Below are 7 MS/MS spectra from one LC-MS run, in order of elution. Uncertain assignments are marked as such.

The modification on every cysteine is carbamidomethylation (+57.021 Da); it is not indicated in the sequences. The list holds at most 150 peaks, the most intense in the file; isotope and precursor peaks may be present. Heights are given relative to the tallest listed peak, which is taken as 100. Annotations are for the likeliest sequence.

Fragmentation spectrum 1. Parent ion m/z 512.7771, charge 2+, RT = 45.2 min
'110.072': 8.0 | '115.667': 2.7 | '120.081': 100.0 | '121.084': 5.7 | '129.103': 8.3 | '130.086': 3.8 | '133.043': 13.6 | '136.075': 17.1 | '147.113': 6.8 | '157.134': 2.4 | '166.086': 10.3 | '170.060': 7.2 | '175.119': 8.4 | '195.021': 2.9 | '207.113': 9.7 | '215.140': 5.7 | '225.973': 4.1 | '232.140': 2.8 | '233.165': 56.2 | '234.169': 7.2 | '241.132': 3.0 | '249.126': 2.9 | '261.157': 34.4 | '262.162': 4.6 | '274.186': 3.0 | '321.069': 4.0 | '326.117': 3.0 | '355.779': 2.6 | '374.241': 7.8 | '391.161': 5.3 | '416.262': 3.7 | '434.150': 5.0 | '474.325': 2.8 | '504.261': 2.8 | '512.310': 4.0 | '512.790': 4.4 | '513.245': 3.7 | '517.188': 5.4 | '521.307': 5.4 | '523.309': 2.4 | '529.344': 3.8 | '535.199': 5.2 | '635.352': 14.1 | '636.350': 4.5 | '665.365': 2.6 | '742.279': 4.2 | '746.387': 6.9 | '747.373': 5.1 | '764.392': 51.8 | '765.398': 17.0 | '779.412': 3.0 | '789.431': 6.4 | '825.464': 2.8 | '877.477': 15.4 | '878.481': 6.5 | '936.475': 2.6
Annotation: no assignments
ID: unknown

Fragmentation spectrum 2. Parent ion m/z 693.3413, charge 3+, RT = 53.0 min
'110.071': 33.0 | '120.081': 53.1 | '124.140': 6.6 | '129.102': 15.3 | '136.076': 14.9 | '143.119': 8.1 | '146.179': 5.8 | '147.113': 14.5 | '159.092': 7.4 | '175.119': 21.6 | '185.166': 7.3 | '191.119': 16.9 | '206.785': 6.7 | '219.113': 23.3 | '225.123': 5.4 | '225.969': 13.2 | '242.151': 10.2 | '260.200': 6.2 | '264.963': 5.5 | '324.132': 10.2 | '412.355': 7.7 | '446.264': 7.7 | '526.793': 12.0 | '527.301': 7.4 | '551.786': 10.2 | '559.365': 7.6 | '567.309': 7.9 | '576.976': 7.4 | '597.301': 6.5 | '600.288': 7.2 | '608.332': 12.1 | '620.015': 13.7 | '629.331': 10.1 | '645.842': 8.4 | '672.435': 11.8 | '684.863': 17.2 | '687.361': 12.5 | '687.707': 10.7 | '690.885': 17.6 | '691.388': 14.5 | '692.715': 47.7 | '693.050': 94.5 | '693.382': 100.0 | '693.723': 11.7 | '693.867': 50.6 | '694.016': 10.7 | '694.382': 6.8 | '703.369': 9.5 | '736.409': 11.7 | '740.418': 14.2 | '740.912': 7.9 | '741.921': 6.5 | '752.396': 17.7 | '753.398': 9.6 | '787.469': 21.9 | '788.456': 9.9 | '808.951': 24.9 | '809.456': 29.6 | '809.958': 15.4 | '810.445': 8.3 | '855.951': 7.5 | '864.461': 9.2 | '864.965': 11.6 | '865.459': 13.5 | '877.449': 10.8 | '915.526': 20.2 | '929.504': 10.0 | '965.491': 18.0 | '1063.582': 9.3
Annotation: no assignments
ID: no confident match

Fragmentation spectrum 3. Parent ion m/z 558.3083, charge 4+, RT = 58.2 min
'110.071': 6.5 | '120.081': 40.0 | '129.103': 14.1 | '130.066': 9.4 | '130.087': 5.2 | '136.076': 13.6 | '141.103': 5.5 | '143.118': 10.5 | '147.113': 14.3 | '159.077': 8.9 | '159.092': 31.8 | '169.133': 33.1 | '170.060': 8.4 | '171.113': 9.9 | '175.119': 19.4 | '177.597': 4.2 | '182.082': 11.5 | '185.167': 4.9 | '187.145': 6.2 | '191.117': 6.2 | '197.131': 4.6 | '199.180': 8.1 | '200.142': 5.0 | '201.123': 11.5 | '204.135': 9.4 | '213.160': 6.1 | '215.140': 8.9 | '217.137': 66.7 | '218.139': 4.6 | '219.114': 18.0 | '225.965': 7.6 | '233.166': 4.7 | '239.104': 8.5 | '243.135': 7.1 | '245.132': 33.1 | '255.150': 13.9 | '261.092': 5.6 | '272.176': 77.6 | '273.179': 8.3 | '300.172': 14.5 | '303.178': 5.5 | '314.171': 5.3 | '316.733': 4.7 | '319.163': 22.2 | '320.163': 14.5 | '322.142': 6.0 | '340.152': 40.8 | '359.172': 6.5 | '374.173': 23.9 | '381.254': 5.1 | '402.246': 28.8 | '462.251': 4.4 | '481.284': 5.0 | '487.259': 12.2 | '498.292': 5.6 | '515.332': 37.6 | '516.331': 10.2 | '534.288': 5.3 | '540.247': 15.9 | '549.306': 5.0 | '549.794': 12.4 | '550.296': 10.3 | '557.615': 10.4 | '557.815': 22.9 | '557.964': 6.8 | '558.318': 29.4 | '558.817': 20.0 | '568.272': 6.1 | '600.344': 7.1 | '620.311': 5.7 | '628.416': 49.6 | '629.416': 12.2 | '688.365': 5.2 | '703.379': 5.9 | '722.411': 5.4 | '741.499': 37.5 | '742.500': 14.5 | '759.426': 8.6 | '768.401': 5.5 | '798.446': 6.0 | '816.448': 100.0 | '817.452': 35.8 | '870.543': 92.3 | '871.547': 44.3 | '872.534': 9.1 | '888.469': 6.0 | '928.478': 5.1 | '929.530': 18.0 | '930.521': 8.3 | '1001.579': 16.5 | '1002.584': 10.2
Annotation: no assignments
ID: unidentified

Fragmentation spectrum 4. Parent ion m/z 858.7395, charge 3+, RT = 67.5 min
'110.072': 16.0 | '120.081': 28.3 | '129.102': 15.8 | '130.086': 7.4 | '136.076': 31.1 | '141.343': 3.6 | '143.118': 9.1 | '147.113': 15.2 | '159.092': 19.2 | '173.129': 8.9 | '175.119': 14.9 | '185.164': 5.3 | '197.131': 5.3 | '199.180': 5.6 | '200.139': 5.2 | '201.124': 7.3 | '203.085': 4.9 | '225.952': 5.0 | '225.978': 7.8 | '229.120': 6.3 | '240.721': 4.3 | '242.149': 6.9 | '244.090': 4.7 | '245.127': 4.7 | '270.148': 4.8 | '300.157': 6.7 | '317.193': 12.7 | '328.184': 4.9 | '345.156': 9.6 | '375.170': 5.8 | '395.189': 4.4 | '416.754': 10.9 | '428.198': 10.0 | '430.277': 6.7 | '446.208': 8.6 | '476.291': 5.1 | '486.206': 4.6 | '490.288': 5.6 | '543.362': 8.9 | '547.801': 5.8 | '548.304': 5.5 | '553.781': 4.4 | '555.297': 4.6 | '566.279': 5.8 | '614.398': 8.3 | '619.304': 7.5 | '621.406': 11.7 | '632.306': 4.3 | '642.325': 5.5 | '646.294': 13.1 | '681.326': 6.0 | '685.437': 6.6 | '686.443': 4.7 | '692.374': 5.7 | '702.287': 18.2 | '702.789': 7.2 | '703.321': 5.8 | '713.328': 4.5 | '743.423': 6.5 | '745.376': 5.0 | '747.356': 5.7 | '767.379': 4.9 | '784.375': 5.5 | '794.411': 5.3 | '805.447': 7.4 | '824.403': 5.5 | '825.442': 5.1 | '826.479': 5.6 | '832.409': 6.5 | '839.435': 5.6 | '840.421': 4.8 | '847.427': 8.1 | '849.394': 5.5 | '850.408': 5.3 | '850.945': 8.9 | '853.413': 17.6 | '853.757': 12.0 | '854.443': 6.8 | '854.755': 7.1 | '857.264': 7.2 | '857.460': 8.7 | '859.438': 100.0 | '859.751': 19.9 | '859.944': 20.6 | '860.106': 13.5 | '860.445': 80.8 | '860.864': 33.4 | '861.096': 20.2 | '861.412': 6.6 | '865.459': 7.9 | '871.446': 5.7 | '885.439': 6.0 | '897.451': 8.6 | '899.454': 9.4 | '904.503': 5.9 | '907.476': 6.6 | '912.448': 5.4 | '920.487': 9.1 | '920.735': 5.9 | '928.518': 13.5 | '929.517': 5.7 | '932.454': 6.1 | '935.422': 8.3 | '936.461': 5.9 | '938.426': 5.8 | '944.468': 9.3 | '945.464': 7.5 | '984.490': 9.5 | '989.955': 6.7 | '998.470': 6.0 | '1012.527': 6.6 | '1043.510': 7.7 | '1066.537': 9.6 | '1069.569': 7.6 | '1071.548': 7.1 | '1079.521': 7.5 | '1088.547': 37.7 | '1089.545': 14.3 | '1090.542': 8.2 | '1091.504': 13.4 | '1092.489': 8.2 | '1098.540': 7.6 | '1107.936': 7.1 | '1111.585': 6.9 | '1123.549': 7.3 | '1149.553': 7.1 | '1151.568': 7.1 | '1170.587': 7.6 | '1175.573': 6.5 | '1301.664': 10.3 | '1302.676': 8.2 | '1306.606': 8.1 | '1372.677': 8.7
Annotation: no assignments
ID: unknown

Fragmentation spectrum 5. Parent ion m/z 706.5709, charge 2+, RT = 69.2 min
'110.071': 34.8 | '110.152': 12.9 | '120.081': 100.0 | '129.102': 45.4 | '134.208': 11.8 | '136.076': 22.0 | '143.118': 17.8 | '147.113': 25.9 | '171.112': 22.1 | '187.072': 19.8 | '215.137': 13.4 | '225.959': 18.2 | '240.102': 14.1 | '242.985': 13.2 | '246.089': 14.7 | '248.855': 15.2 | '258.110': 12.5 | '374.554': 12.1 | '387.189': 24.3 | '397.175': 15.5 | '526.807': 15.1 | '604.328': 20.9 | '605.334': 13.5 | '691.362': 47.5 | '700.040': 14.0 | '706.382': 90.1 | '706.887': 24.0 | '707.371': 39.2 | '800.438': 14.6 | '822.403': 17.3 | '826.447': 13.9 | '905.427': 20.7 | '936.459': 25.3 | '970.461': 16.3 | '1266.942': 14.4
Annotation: no assignments
ID: not identified

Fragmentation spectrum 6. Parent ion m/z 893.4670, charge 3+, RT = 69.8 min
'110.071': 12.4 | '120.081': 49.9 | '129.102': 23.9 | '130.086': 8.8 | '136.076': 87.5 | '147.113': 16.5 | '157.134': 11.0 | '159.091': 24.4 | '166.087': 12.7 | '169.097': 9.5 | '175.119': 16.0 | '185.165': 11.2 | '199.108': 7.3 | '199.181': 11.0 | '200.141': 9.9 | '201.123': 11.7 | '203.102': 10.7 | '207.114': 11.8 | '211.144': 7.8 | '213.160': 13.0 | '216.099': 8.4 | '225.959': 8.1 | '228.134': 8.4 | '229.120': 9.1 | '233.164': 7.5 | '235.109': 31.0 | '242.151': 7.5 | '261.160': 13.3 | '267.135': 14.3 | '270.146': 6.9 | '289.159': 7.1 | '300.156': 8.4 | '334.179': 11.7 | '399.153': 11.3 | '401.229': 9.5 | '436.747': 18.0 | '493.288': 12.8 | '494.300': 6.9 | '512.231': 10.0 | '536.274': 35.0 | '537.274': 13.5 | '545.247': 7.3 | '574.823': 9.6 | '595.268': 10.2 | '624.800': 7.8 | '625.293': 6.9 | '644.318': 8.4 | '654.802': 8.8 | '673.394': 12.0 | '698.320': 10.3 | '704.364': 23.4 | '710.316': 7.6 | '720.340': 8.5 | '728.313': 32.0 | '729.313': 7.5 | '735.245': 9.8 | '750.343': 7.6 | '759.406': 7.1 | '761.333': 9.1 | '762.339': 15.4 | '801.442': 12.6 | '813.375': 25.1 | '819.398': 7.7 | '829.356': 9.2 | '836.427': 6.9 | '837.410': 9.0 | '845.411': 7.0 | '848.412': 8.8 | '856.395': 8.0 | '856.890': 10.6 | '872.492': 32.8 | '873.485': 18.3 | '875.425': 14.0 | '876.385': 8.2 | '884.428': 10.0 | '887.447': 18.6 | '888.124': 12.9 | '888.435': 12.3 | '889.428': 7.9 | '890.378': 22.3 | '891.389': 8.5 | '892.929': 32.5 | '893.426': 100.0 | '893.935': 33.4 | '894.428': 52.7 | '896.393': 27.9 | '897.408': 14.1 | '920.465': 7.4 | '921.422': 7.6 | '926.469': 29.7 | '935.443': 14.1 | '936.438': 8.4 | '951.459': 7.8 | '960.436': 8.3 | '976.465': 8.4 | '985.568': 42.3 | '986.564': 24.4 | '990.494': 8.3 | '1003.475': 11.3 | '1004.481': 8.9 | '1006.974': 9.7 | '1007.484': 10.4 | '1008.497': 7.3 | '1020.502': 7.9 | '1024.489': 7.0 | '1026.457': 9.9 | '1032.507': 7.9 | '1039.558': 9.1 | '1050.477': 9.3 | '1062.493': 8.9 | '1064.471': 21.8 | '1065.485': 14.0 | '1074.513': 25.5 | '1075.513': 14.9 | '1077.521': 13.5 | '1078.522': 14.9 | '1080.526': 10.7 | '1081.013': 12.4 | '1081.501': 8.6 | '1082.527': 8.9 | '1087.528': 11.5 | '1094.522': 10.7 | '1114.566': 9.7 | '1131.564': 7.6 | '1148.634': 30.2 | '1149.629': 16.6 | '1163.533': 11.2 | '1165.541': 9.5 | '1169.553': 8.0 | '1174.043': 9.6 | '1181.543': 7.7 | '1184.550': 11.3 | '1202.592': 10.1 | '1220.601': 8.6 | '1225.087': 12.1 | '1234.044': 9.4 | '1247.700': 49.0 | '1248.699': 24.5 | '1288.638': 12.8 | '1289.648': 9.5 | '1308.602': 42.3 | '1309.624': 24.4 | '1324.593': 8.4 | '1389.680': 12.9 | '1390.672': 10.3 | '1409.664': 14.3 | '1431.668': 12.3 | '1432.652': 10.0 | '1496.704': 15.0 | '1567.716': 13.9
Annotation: no assignments
ID: not identified

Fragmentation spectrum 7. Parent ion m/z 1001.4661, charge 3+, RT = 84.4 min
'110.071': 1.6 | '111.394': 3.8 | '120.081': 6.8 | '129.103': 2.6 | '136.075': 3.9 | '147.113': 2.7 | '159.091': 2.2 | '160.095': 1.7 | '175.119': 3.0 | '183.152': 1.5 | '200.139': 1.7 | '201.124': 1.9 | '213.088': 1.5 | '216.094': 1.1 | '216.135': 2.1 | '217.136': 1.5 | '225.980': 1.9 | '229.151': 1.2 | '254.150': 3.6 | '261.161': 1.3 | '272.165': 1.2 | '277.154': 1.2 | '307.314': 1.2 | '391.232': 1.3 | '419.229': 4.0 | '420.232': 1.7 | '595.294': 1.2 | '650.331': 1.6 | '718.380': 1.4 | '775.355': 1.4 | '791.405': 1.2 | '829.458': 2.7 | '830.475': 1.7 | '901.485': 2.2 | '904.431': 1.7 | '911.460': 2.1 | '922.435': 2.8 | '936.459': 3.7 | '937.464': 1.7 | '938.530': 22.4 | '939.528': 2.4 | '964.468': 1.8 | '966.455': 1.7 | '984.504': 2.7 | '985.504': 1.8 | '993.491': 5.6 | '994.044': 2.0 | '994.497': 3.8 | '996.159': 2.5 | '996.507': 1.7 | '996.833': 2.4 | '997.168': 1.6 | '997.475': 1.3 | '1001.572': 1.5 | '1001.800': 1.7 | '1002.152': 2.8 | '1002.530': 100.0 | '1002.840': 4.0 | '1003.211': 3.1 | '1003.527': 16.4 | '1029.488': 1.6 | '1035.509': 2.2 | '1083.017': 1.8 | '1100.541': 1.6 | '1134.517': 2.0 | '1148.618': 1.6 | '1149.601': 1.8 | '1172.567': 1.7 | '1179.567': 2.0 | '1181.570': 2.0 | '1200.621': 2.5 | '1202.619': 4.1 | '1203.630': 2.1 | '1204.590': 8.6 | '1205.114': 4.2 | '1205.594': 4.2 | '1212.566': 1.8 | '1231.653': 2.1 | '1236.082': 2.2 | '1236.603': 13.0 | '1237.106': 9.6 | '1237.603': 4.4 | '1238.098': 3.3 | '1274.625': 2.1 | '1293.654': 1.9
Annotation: no assignments
ID: no confident match

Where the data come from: The sample is from Scophthalmus maximus. Digestion of the proteins employed trypsin. The spectra come from Q Exactive HF, and fragmentation was by HCD.